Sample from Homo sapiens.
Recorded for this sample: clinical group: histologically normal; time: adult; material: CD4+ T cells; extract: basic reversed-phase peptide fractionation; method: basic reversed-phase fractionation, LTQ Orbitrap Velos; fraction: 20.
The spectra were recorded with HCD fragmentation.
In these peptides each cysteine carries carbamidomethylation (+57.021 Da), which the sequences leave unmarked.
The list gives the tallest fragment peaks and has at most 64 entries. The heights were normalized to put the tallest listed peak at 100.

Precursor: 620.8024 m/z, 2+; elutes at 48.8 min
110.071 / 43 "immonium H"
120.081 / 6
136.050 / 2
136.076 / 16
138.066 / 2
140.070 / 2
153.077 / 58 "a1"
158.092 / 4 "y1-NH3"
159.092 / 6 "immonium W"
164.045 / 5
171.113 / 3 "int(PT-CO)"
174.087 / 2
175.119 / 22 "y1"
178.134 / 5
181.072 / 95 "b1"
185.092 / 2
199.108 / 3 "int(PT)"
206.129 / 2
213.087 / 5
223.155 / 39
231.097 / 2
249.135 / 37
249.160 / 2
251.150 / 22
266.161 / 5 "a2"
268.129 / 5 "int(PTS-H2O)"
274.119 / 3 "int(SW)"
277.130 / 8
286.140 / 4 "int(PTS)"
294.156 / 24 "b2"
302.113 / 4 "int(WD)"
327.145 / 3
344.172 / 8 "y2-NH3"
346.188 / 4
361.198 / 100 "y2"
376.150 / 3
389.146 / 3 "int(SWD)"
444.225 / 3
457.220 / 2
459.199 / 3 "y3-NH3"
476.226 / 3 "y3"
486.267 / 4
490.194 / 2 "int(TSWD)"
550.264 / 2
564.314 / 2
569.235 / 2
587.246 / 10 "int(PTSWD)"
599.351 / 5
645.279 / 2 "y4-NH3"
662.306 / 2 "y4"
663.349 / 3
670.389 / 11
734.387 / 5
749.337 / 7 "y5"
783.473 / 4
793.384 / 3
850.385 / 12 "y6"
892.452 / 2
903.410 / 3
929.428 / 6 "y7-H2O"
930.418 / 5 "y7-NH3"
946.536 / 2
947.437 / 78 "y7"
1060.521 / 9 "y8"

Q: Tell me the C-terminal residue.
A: That is arginine (R).

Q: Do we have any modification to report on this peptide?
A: Affirmative: carbamylation on the N-terminus.

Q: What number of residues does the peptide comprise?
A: The peptide has 9 residues.

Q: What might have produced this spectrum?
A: (carb)-HLPTSWDWR
How sure: 99%

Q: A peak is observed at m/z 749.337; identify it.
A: Peak at m/z 749.337, assigned y5: the last 5 residues (SWDWR), charge 1+.

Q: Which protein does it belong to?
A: Dipeptidyl peptidase 1 (CTSC, P53634), residues 230 to 238.

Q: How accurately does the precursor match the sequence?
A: Taking 620.7965 as the calculated m/z, the error equals +9.5 ppm.